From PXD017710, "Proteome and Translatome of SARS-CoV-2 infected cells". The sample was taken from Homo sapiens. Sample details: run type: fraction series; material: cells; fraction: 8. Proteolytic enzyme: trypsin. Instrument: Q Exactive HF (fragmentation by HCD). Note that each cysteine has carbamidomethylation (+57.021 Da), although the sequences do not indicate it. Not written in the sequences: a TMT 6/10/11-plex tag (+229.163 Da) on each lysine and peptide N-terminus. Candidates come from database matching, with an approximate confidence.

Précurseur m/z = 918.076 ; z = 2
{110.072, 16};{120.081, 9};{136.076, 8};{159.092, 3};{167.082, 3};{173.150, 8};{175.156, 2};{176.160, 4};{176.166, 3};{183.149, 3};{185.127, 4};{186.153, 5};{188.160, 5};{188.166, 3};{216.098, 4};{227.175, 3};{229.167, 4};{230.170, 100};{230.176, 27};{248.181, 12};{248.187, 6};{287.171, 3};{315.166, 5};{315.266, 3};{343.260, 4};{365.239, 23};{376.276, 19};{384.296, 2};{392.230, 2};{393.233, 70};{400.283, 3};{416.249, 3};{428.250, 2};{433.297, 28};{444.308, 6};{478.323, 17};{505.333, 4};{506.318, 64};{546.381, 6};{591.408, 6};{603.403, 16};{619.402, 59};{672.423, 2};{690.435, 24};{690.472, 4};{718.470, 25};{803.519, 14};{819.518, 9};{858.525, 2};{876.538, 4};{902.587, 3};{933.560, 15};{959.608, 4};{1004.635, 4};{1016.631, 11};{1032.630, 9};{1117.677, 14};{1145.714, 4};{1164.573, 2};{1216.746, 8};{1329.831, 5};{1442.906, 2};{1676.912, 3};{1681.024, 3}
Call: YILVTGGVISGIGK
How sure: 99%
Modified residues: only the fixed ones; Molecular formula: C80[13C]8H149N17[15N]2O22; Share of listed intensity explained: 79%; Order not fixed by the main ion series: none
Identified fragments: 136.076 (imm(Y)) | 216.098 (TGG internal) | 227.175 (IL internal) | 230.170 (intact tag) | 315.166 (VTGG internal) | 365.239 (a1) | 376.276 (y1) | 393.233 (b1) | 433.297 (y2) | 478.323 (a2) | 506.318 (b2) | 546.381 (y3) | 591.408 (a3) | 603.403 (y4) | 619.402 (b3) | 672.423 (y5-H2O) | 690.435 (y5) | 690.472 (a4) | 718.470 (b4) | 803.519 (y6) | 819.518 (b5) | 858.525 (b6-H2O) | 876.538 (b6) | 902.587 (y7) | 933.560 (b7) | 959.608 (y8) | 1004.635 (a8) | 1016.631 (y9) | 1032.630 (b8) | 1117.677 (y10) | 1145.714 (b9) | 1216.746 (y11) | 1329.831 (y12) | 1442.906 (y13)